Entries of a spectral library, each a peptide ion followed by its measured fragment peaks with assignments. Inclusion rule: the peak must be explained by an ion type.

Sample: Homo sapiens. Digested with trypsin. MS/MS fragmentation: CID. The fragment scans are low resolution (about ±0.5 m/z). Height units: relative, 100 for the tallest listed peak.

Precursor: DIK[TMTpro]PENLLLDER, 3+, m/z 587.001
549.80;100% y(9)++
661.42;66% b(3)
511.14;23% y(10)+++
662.41;17% b(3) 13C
1098.58;13% y(9)
557.80;13% b(7)++
645.35;12% y(5)
532.32;9% y(4)
765.89;9% y(10)++
304.16;8% y(2)
331.25;6% b(3)++
201.17;6% a(2)
614.33;6% b(8)++
1099.53;6% y(9) 13C
419.24;4% y(3)
728.38;4% b(10)++
646.34;3% y(5) 13C
229.17;3% b(2)
872.44;3% y(7)
540.80;3% y(9)-H2O++
670.90;3% b(9)++
533.29;2% y(4) 13C
873.38;2% y(7) 13C
Certainty: 99%